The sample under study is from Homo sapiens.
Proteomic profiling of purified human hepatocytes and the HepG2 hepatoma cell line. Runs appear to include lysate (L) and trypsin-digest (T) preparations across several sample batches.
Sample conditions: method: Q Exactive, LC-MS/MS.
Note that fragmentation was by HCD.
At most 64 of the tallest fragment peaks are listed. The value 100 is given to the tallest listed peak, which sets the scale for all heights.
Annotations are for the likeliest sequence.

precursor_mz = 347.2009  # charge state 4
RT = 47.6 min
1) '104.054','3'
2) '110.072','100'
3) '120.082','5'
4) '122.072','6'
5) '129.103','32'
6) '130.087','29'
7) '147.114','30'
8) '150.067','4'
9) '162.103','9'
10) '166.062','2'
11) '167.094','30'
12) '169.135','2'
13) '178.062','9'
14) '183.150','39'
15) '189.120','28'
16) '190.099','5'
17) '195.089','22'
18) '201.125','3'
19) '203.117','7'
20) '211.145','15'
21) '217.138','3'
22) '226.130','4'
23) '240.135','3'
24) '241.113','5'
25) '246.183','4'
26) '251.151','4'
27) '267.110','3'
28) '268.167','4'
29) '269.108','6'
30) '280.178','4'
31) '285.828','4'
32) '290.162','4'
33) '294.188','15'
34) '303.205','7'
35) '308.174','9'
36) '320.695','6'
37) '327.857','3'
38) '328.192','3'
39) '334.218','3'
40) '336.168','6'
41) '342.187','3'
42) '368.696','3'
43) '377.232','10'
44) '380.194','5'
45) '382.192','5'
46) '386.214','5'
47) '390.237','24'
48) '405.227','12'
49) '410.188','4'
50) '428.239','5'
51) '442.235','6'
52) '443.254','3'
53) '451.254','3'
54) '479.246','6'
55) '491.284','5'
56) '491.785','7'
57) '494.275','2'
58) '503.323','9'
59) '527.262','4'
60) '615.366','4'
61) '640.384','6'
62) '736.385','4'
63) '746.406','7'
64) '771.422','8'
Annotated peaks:
147.114  y1
246.183  y2
303.205  y3
390.237  y4
503.323  y5
640.384  y6
320.695  y6++
771.422  y7
386.214  y7++
491.284  y9++
327.857  y9+++
211.145  b2
268.167  b3
405.227  b4
203.117  b4++
615.366  b6
746.406  b7
442.235  b8++
129.103  y1-H2O
130.087  y1-NH3
183.150  a2
377.232  a4
167.094  int. GH-CO
195.089  int. GH
201.125  int. LS
241.113  int. MH-CO
251.151  int. HL
269.108  int. MH
308.174  int. IGH
342.187  int. PIM
382.192  int. IMH
479.246  int. HPIM
104.054  Imm-M
110.072  Imm-H
328.192  y9+++ isotope
Peptide candidates:
1. PIGHPIMHLSGVK (0.99)
Formula: C63H104N18O15S | Calculated mass: 1384.7649 Da | Mass error: +6.9 ppm | Bond coverage: 10 of 12 | Protein: Aldehyde oxidase (AOX1, Q06278) | Observed mass: 1384.774 Da | Order not shown by the fragments: P1-I2, P5-I6